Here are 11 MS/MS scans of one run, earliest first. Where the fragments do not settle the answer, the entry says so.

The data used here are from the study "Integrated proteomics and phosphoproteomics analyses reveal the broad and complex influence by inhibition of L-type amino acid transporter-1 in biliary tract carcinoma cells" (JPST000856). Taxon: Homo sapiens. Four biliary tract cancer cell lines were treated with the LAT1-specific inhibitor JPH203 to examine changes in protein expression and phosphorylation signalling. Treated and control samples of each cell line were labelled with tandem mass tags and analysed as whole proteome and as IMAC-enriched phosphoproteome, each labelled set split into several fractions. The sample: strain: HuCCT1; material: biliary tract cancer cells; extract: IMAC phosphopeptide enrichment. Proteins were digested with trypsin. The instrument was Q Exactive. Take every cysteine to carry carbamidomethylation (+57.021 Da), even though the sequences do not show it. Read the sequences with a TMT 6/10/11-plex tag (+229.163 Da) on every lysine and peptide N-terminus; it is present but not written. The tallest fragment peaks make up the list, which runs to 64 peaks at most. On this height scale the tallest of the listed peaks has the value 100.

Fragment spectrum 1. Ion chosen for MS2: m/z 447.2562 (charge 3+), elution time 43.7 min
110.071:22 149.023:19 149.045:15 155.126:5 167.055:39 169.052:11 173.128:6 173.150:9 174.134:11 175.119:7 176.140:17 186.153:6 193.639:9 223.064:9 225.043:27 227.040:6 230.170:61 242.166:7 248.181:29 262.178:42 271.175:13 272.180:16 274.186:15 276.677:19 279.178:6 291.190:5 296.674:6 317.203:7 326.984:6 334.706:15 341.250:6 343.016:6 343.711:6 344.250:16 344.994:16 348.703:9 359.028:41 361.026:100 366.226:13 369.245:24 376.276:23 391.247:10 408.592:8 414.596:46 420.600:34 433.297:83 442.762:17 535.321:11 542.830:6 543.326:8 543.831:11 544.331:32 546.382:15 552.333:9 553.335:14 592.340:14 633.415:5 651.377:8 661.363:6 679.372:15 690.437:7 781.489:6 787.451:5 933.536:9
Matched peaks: 376.276 y1 +K; 433.297 y2 +G; 546.382 y3 +L; 633.415 y4 +S; 690.437 y5 +G; 193.639 b1++ +R; 242.166 b2++ +P; 276.677 b3-H3PO4++; 348.703 b5-H3PO4++; 414.596 parent-H3PO4+++; 230.170 cleaved tag
Hits:
1. RPS(+79.97)GSLGK (secure, 99%)

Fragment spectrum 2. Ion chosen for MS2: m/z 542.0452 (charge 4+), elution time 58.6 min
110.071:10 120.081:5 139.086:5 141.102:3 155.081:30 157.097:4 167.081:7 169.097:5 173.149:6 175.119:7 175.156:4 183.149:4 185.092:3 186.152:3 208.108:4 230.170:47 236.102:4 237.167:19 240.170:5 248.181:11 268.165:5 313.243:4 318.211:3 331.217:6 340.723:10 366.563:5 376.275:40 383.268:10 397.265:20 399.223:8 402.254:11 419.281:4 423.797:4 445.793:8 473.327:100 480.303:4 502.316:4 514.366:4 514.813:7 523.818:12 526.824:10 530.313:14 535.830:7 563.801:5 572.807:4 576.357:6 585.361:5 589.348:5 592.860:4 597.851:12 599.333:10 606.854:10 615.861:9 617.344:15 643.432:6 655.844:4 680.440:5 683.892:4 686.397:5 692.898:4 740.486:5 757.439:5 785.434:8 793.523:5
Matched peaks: 376.275 y1 +K; 473.327 y2 +P; 237.167 y2++; 331.217 b1 +T; 402.254 b2 +A; 530.313 b3 +Q; 617.344 b4 +S; 785.434 b6 +PA; 526.824 y8-H3PO4++; 576.357 y9-H3PO4++; 599.333 b4-H2O; 502.316 a3; 589.348 a4; 757.439 a6; 230.170 cleaved tag
Hits:
1. TAQSPAMVGSPIRS(+79.97)PK (favoured, 70%)
2. TAQSPAMVGS(+79.97)PIRSPK (outside chance, 25%)
The peaks do not settle the modification site.

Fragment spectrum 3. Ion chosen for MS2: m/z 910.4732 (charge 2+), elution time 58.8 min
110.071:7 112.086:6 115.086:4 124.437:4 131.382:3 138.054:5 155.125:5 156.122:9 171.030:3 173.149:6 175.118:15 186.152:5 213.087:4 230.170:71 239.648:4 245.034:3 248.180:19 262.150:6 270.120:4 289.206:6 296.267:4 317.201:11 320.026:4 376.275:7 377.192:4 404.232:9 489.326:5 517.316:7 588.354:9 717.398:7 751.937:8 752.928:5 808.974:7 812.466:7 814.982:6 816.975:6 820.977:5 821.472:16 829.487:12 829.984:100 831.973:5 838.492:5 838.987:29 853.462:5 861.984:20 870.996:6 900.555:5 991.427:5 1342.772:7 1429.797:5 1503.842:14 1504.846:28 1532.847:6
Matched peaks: 175.118 y1 +R; 262.150 y2 +S; 317.201 b1 +S; 404.232 b2 +S; 517.316 b3 +L; 588.354 b4 +A; 717.398 b5 +E; 812.466 b6-H2O; 289.206 a1; 489.326 a3; 112.086 imm R-NH3; 230.170 cleaved tag
Hits:
1. SSLAELKGS(+79.97)M(+15.99)SR (favoured, 80%)
2. SSLAELKGSM(+15.99)S(+79.97)R (outside chance, 10%)
The peaks do not settle the modification site.

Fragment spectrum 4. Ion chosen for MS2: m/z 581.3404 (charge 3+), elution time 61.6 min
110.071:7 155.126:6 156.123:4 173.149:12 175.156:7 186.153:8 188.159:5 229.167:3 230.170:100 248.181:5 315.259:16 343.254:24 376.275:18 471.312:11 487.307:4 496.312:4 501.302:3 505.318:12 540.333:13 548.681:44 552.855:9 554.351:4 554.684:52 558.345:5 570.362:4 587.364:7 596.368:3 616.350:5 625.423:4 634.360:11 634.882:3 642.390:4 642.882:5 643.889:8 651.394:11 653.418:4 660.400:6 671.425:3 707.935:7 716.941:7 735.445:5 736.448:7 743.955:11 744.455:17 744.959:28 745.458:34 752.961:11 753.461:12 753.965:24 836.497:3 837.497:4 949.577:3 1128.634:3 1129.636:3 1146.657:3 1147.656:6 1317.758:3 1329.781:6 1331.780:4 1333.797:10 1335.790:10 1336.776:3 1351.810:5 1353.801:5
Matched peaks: 376.275 y1 +K; 505.318 y2 +E; 634.360 y3 +E; 496.312 y4++ +K; 552.855 y5++ +I; 343.254 b1 +I; 471.312 b2 +Q; 487.307 y2-H2O; 616.350 y3-H2O; 587.364 y6-H3PO4++; 651.394 y7-H3PO4++; 540.333 b3-H3PO4; 653.418 b4-H3PO4; 570.362 b6-H3PO4++; 634.882 b7-H3PO4++; 315.259 a1; 548.681 parent-H3PO4+++; 230.170 cleaved tag
Hits:
1. IQS(+79.97)IKEEK (probable, 90%)
2. LQS(+79.97)IKEEK (outside chance, 5%)
Mass alone cannot separate the I and L versions.

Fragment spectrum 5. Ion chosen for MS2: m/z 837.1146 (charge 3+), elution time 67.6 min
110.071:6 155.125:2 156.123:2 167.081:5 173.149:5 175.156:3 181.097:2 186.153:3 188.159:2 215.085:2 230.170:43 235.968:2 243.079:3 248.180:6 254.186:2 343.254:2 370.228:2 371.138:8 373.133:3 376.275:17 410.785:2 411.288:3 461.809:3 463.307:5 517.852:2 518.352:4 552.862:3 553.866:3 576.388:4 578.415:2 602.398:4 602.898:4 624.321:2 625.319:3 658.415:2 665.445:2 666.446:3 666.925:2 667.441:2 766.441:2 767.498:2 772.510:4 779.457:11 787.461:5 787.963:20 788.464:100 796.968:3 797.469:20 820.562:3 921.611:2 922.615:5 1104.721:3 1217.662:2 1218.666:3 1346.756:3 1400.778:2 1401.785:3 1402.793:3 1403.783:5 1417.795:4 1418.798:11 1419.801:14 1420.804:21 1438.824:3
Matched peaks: 376.275 y1 +K; 463.307 y2 +S; 576.388 y3 +L; 772.510 y5 +PV; 370.228 b2-H2O; 230.170 cleaved tag
Hits:
1. ASPVTTS(+79.97)PTAATTQNPVLSK (outside chance, 25%)
2. ASPVTT(+79.97)SPTAATTQNPVLSK (outside chance, 5%)
3. ASPVT(+79.97)TSPTAATTQNPVLSK (outside chance, 5%)
4. AS(+79.97)PVTTSPTAATTQNPVLSK (outside chance, 5%)
5. anything else (uncertain, 60%)
The peaks do not settle the modification site.

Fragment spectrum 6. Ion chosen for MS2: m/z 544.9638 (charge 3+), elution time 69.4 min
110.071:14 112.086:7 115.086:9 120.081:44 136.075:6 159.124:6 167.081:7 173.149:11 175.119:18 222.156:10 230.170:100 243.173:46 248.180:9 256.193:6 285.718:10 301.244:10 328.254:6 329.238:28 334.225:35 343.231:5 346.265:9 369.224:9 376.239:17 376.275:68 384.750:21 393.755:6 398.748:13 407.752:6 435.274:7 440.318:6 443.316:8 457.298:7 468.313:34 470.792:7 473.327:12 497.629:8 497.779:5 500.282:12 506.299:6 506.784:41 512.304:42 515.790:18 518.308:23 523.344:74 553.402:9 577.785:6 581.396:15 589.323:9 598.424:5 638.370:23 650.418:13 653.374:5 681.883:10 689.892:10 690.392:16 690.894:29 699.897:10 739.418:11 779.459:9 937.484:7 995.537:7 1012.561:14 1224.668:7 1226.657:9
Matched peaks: 376.275 y1 +K; 523.344 y2 +F; 638.370 y3 +D; 739.418 y4 +T; 329.238 b1 +V; 243.173 b2++ +R; 598.424 b3 +L; 937.484 y6-H3PO4; 468.313 b2-NH3; 581.396 b3-NH3; 334.225 b4-H3PO4++; 398.748 b5-H3PO4++; 1012.561 b7-H3PO4; 506.784 b7-H3PO4++; 301.244 a1; 512.304 parent-H3PO4+++; 112.086 imm R-NH3; 120.081 imm F; 230.170 cleaved tag
Hits:
1. VRLS(+79.97)ETDFK (secure, 98%)

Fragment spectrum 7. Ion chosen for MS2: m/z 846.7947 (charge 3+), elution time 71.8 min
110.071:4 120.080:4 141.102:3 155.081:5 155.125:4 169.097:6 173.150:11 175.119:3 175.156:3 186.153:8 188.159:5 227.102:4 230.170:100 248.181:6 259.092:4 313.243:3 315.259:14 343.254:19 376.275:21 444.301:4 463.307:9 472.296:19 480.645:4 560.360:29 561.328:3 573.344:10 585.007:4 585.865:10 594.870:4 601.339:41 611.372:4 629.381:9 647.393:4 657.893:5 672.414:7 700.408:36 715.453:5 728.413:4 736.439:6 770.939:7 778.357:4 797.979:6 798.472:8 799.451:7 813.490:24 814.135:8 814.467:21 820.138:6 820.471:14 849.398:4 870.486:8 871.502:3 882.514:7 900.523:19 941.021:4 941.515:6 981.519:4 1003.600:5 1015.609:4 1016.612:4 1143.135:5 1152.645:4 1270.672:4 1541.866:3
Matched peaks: 376.275 y1 +K; 463.307 y2 +S; 560.360 y3 +P; 647.393 y4 +S; 343.254 b1 +I; 472.296 b2 +E; 601.339 b3 +E; 700.408 b4 +V; 813.490 b5 +L; 900.523 b6 +S; 1270.672 b10; 629.381 y4-H2O; 585.865 y7-H3PO4++; 657.893 y9-H3PO4++; 770.939 y11-H3PO4++; 882.514 b6-H2O; 941.021 b14-H3PO4++; 315.259 a1; 444.301 a2; 573.344 a3; 672.414 a4; 814.135 parent-H3PO4+++; 227.102 int. PE; 259.092 int. EE; 230.170 cleaved tag; 814.467 parent-H3PO4+++ isotope; 941.515 b14-H3PO4++ isotope
Hits:
1. IEEVLSPEGSPS(+79.97)KSPSK (uncertain, 50%)
2. IEEVLSPEGS(+79.97)PSKSPSK (outside chance, 30%)
3. IEEVLSPEGSPSKS(+79.97)PSK (outside chance, 15%)
The peaks do not settle the modification site.

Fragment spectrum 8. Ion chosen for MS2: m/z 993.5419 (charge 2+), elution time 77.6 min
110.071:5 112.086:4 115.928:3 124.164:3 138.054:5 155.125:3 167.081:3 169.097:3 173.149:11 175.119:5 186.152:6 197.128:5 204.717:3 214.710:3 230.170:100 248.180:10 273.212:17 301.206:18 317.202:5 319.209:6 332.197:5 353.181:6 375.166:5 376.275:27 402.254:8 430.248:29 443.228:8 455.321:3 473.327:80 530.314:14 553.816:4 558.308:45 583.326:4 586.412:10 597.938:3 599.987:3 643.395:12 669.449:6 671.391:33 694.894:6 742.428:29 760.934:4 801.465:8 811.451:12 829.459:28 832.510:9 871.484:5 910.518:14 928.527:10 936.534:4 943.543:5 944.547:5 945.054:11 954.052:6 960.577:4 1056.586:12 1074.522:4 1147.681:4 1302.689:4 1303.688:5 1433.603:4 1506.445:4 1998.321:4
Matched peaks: 376.275 y1 +K; 473.327 y2 +P; 586.412 y3 +L; 301.206 b1 +A; 430.248 b2 +E; 558.308 b3 +Q; 671.391 b4 +L; 742.428 b5 +A; 829.459 b6 +S; 928.527 b7 +V; 1056.586 b8 +Q; 669.449 y4-H3PO4; 832.510 y5-H3PO4; 960.577 y6-H3PO4; 811.451 b6-H2O; 910.518 b7-H2O; 1302.689 b10-H3PO4; 273.212 a1; 402.254 a2; 530.314 a3; 643.395 a4; 801.465 a6; 944.547 parent-H3PO4++; 230.170 cleaved tag; 945.054 parent-H3PO4++ isotope; 1303.688 b10-H3PO4 isotope
Hits:
1. AEQLASVQYT(+79.97)LPK (secure, 99%)

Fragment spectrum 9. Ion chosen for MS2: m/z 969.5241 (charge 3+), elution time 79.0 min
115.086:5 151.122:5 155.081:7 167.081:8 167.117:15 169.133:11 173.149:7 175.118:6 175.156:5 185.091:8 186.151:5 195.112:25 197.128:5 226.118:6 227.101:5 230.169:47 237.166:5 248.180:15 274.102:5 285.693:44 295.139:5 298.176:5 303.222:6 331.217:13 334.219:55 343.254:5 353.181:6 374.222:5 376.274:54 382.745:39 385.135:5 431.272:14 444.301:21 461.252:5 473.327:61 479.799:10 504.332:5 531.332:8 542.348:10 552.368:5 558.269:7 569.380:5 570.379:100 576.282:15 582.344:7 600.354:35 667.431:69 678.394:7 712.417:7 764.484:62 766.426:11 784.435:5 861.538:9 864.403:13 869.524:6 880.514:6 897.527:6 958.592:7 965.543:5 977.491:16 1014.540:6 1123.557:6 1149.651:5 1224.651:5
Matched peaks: 376.274 y1 +K; 473.327 y2 +P; 237.166 y2++; 570.379 y3 +P; 285.693 y3++; 667.431 y4 +P; 334.219 y4++; 764.484 y5 +P; 382.745 y5++; 861.538 y6 +P; 431.272 y6++; 958.592 y7 +P; 479.799 y7++; 331.217 b1 +T; 444.301 b2 +L; 531.332 b3 +S; 1123.557 b8; 552.368 y3-H2O; 600.354 b4-H3PO4; 784.435 b6-H3PO4; 864.403 b6-H2O; 897.527 b7-H3PO4; 977.491 b7-H2O; 303.222 a1; 167.081 int. PS-H2O; 167.117 int. PP-CO; 169.133 int. PV-CO; 185.091 int. PS; 195.112 int. PP; 197.128 int. PV; 274.102 int. TDG; 298.176 int. PSL; 230.169 cleaved tag
Hits:
1. TLSS(+79.97)PSLQTDGIAATPVPPPPPPK (secure, 98%)

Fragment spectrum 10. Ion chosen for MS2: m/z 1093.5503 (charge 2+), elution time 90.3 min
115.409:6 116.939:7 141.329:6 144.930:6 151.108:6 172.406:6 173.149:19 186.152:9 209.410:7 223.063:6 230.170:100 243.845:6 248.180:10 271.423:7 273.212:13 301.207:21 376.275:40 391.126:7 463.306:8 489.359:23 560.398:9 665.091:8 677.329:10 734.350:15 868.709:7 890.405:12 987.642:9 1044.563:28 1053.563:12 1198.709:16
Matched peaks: 376.275 y1 +K; 489.359 y2 +L; 560.398 y3 +A; 1198.709 y8; 677.329 b5; 734.350 b6 +G; 890.405 b8-H3PO4; 1044.563 parent-H3PO4++; 230.170 cleaved tag
Hits:
1. SSGSEGSS(+79.97)PNWLQALK (favoured, 80%)
2. SSGSEGS(+79.97)SPNWLQALK (outside chance, 10%)
The peaks do not settle the modification site.

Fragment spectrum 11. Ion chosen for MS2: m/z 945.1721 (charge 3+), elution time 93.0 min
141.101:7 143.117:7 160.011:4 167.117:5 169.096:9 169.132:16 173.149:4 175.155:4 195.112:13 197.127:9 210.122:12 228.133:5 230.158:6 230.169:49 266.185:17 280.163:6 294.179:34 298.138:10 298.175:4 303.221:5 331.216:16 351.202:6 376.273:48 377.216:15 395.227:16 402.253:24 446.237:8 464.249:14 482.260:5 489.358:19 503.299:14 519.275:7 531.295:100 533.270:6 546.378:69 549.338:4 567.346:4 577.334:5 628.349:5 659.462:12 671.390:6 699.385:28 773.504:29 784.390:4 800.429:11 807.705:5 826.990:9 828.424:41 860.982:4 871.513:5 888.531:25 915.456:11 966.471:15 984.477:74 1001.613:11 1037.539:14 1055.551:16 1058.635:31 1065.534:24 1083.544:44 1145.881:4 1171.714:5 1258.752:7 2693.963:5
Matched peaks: 376.273 y1 +K; 489.358 y2 +L; 546.378 y3 +G; 659.462 y4 +L; 773.504 y5 +N; 888.531 y6 +D; 1001.613 y7 +I; 1058.635 y8 +G; 1171.714 y9 +I; 1258.752 y10 +S; 826.990 y14++; 331.216 b1 +T; 402.253 b2 +A; 531.295 b3 +E; 628.349 b4 +P; 699.385 b5 +A; 828.424 b6 +E; 915.456 b7 +S; 671.390 y11-H2O++; 984.477 b8-H3PO4; 1083.544 b9-H3PO4; 303.221 a1; 503.299 a3; 800.429 a6; 141.101 int. PA-CO; 167.117 int. PP-CO; 169.096 int. PA; 169.132 int. VP-CO; 195.112 int. PP; 197.127 int. VP; 228.133 int. NL; 280.163 int. PVT-H2O; 294.179 int. VPP; 298.138 int. AEP; 298.175 int. PVT; 395.227 int. PPVT; 482.260 int. PPVTS; 230.169 cleaved tag
Hits:
1. TAEPAESS(+79.97)VPPVTSIGIDNLGLK (probable, 95%)